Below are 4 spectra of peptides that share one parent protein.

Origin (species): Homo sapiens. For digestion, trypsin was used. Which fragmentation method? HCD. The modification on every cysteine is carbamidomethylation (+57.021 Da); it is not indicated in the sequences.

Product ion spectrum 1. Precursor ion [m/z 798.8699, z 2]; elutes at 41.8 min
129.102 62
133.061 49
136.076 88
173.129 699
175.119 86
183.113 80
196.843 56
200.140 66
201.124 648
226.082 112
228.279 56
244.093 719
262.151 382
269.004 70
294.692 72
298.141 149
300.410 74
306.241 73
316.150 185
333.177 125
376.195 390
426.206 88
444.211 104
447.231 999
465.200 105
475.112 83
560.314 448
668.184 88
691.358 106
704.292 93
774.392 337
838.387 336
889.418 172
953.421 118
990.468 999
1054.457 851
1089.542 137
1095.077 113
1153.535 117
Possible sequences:
* SLDQVTDM[Oxidation]MIANSR (strong, 90%)
* SLDQVTDMM[Oxidation]IANSR (very weak, 5%)
The peaks do not settle the modification site.
What each peak is, taking the likeliest candidate:
a2	173.129
y1	175.119
b2-18	183.113
b2	201.124
int. DQ	244.093
y2	262.151
b3-18	298.141
b3	316.150
y3	376.195
b4-18	426.206
b4	444.211
y4	447.231
y5	560.314
y6	691.358
y7-64	774.392
y7	838.387
y8-64	889.418
y8	953.421
y9-64	990.468
y9	1054.457
y10-64	1089.542
y10	1153.535

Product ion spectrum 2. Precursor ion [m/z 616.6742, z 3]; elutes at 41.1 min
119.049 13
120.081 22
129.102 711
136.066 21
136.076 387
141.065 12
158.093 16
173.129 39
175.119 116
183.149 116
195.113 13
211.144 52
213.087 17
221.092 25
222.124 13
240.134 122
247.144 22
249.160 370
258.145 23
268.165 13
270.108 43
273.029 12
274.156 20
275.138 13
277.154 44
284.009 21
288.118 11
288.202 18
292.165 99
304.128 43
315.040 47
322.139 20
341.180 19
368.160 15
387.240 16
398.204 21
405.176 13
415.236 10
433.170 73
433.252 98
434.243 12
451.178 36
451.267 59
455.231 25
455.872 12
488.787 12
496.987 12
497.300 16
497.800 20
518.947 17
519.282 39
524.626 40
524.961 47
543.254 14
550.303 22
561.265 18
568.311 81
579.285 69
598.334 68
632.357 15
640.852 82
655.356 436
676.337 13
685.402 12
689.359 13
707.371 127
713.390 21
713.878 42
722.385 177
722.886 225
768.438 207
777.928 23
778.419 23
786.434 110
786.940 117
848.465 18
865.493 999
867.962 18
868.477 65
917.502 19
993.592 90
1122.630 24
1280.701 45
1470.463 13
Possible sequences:
* LYKYGTEKPLGFYIR (very strong, 99%)
What each peak is:
imm(F)	120.081
imm(Y)	136.076
y1-17	158.093
y1	175.119
int. PL-28	183.149
int. PL	211.144
int. YG	221.092
int. EK-18	240.134
a2	249.160
int. EK	258.145
int. PLG	268.165
int. GTE-18	270.108
b2	277.154
int. GTE	288.118
y2	288.202
int. YK	292.165
int. YGT-18	304.128
int. YGT	322.139
int. GFY	368.160
b3-18	387.240
int. PLGF	415.236
y7(2+)	433.252
y3-17	434.243
y3	451.267
int. YKY	455.231
y8-17(2+)	488.787
y8(2+)	497.300
y8(2+) isotope	497.800
y13(3+)	524.626
y13(3+) isotope	524.961
b4-18	550.303
b4	568.311
y4	598.334
y11(2+)	640.852
y5	655.356
y12-17(2+)	713.878
y12(2+)	722.385
y12(2+) isotope	722.886
y6	768.438
y13(2+)	786.434
y13(2+) isotope	786.940
y7-17	848.465
y7	865.493
y14(2+)	867.962
y8	993.592
y9	1122.630
y11	1280.701

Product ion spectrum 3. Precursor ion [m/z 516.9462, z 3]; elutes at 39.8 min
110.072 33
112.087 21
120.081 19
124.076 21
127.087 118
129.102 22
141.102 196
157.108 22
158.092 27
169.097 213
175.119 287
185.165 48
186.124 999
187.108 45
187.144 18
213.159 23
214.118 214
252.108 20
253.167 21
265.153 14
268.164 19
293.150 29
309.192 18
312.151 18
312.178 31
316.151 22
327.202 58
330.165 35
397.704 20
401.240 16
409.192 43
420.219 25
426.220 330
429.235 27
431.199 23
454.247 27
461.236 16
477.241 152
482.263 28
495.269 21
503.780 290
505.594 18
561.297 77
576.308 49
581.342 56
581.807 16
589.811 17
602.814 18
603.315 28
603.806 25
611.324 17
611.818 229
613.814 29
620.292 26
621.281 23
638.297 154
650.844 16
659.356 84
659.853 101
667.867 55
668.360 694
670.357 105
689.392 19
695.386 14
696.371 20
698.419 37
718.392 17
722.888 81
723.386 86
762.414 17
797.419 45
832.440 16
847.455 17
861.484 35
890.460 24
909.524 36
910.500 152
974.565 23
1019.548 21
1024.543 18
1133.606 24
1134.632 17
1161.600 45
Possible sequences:
* NVLTN[Deamidated]VLRPDNHR (very strong, 99%)
What each peak is:
imm(H)	110.072
imm(R-17)	112.087
y1-18	157.108
y1-17	158.092
y1	175.119
int. VL-28	185.165
a2	186.124
int. VL	213.159
b2	214.118
int. NH	252.108
b3-18	309.192
y2	312.178
int. TN[Deamidated]V	316.151
b3	327.202
int. LTN[Deamidated]	330.165
y6(2+)	397.704
y3-17	409.192
y3	426.220
int. VLTN[Deamidated]	429.235
y7(2+)	454.247
y8-17(2+)	495.269
y8(2+)	503.780
y9(2+)	561.297
y10-18(2+)	602.814
y10(2+)	611.818
y5-18	620.292
y5	638.297
y11-18(2+)	659.356
y11-17(2+)	659.853
y11(2+)	668.360
y7-17	890.460

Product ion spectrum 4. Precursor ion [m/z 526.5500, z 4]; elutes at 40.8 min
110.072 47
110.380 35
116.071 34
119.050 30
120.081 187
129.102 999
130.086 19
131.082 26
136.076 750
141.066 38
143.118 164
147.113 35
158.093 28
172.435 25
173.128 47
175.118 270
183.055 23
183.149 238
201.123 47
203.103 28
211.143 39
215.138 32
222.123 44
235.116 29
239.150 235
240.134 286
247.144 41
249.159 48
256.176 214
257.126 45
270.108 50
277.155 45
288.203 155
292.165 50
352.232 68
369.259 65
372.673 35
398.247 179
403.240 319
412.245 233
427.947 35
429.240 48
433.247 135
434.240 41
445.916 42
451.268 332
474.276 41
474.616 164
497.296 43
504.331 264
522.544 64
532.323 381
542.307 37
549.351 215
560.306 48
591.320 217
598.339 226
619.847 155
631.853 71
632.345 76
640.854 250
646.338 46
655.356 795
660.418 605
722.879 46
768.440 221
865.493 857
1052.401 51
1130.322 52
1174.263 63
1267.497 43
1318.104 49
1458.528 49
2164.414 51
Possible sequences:
* VRLYKYGTEKPLGFYIR (very strong, 99%)
What each peak is:
imm(F)	120.081
imm(Y)	136.076
y1-17	158.093
y1	175.118
int. PL-28	183.149
int. PL	211.143
b2-17	239.150
int. LY-28	249.159
b2	256.176
int. LY	277.155
y2	288.203
int. YK	292.165
b3-17	352.232
b3	369.259
b6-18(2+)	403.240
b6(2+)	412.245
y7(2+)	433.247
y3-17	434.240
b11(3+)	445.916
y3	451.268
y8(2+)	497.296
a4	504.331
b4	532.323
y4	598.339
b10(2+)	619.847
y11-18(2+)	631.853
y11-17(2+)	632.345
y11(2+)	640.854
y5	655.356
b5	660.418
y6	768.440
y7	865.493

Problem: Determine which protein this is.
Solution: Partitioning defective 6 homolog beta (PARD6B, Q9BYG5).

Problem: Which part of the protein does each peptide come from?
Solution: NVLTNVLRPDNHR (114-126), VRLYKYGTEKPLGFYIR (158-174), LYKYGTEKPLGFYIR (160-174), SLDQVTDMMIANSR (227-240).

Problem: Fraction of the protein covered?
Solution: 44 of 372 residues; coverage 12%.